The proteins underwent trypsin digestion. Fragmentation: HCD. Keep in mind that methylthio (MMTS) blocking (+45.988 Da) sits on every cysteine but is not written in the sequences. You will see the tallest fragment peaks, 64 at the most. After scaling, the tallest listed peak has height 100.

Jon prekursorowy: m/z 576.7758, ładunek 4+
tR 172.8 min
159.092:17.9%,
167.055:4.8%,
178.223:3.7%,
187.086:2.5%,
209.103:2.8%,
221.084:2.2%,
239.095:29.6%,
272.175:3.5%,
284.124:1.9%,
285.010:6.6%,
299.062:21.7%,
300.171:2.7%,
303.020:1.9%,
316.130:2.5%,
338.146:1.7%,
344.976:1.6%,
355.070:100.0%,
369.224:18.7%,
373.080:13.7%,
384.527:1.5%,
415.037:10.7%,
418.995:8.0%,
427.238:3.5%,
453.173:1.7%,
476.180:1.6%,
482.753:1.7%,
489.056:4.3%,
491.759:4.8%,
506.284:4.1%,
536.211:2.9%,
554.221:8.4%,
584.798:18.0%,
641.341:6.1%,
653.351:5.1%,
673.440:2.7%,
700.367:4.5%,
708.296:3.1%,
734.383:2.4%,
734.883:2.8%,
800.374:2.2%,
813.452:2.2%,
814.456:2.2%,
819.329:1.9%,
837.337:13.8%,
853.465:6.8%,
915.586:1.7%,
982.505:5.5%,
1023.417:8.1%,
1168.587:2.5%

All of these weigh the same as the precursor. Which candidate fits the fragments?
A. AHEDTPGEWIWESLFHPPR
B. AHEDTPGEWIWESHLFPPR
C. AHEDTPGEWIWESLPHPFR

A
Matched b and y ions per candidate: 19 for A, 17 for B and 16 for C.

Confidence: confident, 99%
Identified fragments: immonium W 159.092, b2 209.103, y2 272.175, internal PGE 284.124, b3 338.146, y3 369.224, y7^2+ 427.238, b4 453.173, y8-H2O^2+ 482.753, y8^2+ 491.759, y4 506.284, b5-H2O 536.211, b5 554.221, y9^2+ 584.798, y10^2+ 641.341, y5 653.351, b7 708.296, y11^2+ 734.383, y11^2+ M+1 734.883, b8-H2O 819.329, b8 837.337, y7 853.465, y8 982.505, b9 1023.417, y9 1168.587